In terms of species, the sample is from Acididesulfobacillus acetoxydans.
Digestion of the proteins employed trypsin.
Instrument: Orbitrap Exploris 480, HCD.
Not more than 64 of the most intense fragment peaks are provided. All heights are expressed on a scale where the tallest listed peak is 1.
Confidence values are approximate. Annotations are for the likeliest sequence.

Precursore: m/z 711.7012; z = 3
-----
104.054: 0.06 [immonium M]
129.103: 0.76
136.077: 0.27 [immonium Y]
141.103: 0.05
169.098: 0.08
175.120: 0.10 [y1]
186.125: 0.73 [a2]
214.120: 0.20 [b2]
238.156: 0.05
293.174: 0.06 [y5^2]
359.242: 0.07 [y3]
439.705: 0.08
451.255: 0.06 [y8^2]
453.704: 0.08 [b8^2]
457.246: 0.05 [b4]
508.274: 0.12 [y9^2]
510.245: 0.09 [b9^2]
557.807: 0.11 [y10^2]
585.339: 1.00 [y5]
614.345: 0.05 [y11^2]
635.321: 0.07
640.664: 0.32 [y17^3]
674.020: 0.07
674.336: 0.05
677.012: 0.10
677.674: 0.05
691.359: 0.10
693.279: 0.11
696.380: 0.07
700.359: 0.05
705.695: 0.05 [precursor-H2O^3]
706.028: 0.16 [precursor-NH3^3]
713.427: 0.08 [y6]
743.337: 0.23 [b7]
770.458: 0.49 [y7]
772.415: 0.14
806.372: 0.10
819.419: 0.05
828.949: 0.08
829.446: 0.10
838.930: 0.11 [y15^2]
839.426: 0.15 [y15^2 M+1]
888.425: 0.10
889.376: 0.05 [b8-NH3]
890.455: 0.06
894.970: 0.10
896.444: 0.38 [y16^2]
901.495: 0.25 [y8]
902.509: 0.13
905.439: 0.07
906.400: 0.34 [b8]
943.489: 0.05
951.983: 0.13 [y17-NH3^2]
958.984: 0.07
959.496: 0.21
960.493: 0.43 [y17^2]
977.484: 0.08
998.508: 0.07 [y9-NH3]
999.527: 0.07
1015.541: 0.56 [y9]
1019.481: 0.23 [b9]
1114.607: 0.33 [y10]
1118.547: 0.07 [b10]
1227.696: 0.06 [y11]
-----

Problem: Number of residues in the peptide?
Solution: It contains 19 residues.

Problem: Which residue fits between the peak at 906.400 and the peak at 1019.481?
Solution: A residue mass of 113.084, that of leucine or isoleucine (L/I), matches the observed gap of 113.081.

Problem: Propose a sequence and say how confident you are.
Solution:
1. NVKDGNDYIVNMGKPEIAR, probability 99%